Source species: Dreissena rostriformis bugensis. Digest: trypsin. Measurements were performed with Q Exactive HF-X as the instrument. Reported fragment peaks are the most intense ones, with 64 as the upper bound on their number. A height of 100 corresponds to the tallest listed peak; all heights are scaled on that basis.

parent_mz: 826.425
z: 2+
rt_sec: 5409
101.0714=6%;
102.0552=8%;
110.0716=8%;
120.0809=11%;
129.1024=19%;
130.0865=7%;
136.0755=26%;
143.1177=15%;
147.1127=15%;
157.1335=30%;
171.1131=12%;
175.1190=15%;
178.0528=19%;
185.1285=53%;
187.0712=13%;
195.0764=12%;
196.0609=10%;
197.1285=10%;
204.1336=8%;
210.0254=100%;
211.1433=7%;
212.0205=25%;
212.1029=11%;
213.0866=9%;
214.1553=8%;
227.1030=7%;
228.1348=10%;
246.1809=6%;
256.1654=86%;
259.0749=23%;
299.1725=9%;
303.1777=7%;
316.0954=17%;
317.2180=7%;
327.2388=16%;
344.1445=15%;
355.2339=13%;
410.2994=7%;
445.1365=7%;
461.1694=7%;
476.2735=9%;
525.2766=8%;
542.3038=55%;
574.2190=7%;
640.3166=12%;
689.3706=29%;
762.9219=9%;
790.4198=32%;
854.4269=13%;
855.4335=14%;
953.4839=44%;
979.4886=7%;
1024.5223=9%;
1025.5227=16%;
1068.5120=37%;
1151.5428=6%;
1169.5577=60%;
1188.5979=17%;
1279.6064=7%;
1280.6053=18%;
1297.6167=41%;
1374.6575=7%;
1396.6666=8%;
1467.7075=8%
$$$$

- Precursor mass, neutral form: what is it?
  1650.835 Da, calculated as (m/z − 1.00728) × 2.

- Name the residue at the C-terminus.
  Arginine, written R.

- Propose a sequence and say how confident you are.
  AIAVQTDYTFPAAQR (99%)

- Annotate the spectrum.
  - y1, 175.1190
- y2, 303.1777
- y5, 542.3038
- y6, 689.3706
- y7, 790.4198
- y8, 953.4839
- y9, 1068.5120
- y10, 1169.5577
- y11, 1297.6167
- b2, 185.1285
- b3, 256.1654
- b4, 355.2339
- y5-NH3, 525.2766
- y10-H2O, 1151.5428
- y11-H2O, 1279.6064
- a2, 157.1335
- a4, 327.2388
- int AV-CO, 143.1177
- int AV, 171.1131
- int VQ, 228.1348
- int AVQ, 299.1725
- Q immonium, 101.0714
- F immonium, 120.0809
- Y immonium, 136.0755

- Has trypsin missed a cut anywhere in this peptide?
  It has none.

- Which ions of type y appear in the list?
  y1, y2, y5, y6, y7, y8, y9, y10 and y11.

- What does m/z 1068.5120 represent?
  m/z 1068.5120 represents y9, namely the last 9 residues (DYTFPAAQR), charge 1+.

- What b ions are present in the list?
  b2, b3 and b4.